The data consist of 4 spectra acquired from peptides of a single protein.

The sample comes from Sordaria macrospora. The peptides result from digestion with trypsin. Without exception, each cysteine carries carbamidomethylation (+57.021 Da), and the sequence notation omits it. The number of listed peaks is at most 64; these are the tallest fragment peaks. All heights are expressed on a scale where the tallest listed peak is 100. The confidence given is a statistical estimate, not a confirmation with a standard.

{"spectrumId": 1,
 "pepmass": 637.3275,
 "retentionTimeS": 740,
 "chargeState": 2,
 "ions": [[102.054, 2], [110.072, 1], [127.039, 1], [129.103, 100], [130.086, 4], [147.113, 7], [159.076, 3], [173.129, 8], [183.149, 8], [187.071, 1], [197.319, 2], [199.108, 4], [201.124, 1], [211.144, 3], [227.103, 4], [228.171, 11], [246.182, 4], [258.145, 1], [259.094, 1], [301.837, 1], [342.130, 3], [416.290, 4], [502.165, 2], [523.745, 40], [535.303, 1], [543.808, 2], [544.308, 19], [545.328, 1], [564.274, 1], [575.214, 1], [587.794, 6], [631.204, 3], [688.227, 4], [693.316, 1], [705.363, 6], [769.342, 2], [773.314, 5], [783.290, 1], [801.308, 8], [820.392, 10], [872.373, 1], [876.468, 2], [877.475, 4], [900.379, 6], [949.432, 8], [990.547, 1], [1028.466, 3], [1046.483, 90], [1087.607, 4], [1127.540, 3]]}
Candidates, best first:
#1 VKPEDCEGIVK - 99%
Explained peaks:
147.11: y_1
246.18: y_2
416.29: y_4
545.33: y_5
705.36: y_6
820.39: y_7
949.43: y_8
1046.48: y_9
523.75: y_9^2+
587.79: y_10^2+
228.17: b_2
1028.47: b_9
1127.54: b_10
564.27: b_10^2+
129.10: y_1-H2O
130.09: y_1-NH3
211.14: b_2-NH3
159.08: int EG-CO
187.07: int EG
199.11: int PE-CO
227.10: int PE
342.13: int PED
631.20: int PEDCE
688.23: int PEDCEG
102.05: imm. E

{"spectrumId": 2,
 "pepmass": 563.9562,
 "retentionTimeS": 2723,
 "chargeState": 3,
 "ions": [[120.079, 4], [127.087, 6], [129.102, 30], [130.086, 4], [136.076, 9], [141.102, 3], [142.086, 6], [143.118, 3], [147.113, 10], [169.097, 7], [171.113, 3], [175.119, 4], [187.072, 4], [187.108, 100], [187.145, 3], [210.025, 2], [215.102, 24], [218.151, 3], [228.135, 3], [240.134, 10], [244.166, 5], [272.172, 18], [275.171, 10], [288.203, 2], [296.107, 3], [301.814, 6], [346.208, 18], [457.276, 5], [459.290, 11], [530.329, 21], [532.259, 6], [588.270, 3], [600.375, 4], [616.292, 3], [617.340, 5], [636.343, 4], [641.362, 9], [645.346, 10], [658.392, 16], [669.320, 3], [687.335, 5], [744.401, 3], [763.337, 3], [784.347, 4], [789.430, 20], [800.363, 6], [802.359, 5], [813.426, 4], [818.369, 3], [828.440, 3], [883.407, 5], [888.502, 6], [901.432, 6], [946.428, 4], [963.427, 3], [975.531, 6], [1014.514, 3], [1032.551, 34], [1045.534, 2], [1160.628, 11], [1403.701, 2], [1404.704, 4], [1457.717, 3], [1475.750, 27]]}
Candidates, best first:
#1 DVADEKGSVMQAIAGAK - 99%
Explained peaks:
147.11: y_1
218.15: y_2
275.17: y_3
346.21: y_4
459.29: y_5
530.33: y_6
658.39: y_7
789.43: y_8
888.50: y_9
975.53: y_10
1032.55: y_11
1160.63: y_12
645.35: y_13^2+
1404.70: y_14
1475.75: y_15
215.10: b_2
802.36: b_8
901.43: b_9
616.29: b_12^2+
129.10: y_1-H2O
130.09: y_1-NH3
641.36: y_7-NH3
636.34: y_13-H2O^2+
784.35: b_8-H2O
883.41: b_9-H2O
187.11: a_2
143.12: int VA-CO
171.11: int VA
187.07: int AD

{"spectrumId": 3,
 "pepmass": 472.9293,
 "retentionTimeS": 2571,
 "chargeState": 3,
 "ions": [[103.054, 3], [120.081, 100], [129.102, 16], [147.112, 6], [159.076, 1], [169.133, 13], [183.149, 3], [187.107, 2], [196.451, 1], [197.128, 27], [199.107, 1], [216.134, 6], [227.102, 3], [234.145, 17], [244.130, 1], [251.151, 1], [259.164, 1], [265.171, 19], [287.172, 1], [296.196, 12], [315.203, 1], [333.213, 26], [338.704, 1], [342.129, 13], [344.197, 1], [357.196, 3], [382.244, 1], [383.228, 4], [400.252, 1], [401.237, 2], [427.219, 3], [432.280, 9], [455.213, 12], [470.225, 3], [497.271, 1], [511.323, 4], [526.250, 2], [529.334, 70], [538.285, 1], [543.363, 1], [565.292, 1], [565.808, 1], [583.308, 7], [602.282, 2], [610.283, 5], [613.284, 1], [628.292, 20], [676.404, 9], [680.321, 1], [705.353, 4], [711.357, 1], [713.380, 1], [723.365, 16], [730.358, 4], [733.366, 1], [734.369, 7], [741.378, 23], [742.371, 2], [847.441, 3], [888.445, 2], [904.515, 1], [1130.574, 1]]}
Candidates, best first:
#1 ASKPEDLFPVVSK - 99%
Explained peaks:
147.11: y_1
234.15: y_2
333.21: y_3
432.28: y_4
529.33: y_5
265.17: y_5^2+
676.40: y_6
338.70: y_6^2+
904.52: y_8
565.81: y_10^2+
159.08: b_2
287.17: b_3
628.29: b_6
741.38: b_7
888.45: b_8
129.10: y_1-H2O
216.13: y_2-H2O
315.20: y_3-H2O
511.32: y_5-H2O
610.28: b_6-H2O
723.37: b_7-H2O
713.38: a_7
169.13: int PV-CO
187.11: int VS
197.13: int PV
199.11: int PE-CO
227.10: int PE
296.20: int PVV
342.13: int PED
344.20: int FPV
383.23: int PVVS
455.21: int PEDL
470.23: int KPED
602.28: int PEDLF
120.08: imm. F

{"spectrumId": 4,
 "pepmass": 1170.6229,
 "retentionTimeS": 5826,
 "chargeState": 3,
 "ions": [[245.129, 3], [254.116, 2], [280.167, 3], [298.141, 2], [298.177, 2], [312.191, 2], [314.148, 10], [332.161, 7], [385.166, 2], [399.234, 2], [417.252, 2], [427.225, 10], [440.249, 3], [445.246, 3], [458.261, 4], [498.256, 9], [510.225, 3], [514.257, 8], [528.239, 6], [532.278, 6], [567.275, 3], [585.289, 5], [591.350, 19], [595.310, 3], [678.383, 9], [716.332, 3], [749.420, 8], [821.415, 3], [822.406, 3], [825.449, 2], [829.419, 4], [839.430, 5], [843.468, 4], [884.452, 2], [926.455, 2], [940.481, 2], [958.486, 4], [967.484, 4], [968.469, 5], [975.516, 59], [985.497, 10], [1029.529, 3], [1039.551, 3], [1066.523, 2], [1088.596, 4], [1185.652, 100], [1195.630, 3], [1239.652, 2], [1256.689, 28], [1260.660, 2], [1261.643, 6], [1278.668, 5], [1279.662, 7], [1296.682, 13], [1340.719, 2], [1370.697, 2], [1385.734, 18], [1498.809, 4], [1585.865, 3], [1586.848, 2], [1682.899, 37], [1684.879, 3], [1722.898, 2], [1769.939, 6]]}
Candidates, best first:
#1 IVSSAPTNNTPLTPFSISPSLEAPLPEASPAYIK - 99%
Explained peaks:
591.35: y_5
678.38: y_6
749.42: y_7
975.52: y_9
1088.60: y_10
1185.65: y_11
1256.69: y_12
1385.73: y_13
1498.81: y_14
1682.90: y_16
1769.94: y_17
458.26: b_5
884.45: b_9
985.50: b_10
1195.63: b_12
1296.68: b_13
958.49: y_9-NH3
1239.65: y_12-NH3
440.25: b_5-H2O
967.48: b_10-H2O
968.47: b_10-NH3
1278.67: b_13-H2O
1279.66: b_13-NH3
1722.90: b_17-H2O
245.13: int PF
280.17: int ISP-H2O
298.14: int EAP
298.18: int ISP
312.19: int TPL
314.15: int PFS-H2O
332.16: int PFS
445.25: int PFSI
498.26: int PSLEA
528.24: int PTNNT
532.28: int PFSIS
595.31: int PSLEAP

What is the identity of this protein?
Actin patches distal protein 1 (SMACR_07914, A0A8S8ZQ13).

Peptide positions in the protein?
ASKPEDLFPVVSK (58-70), DVADEKGSVMQAIAGAK (123-139), IVSSAPTNNTPLTPFSISPSLEAPLPEASPAYIK (192-225), VKPEDCEGIVK (379-389).

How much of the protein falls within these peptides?
75 of 417 residues covered (18%).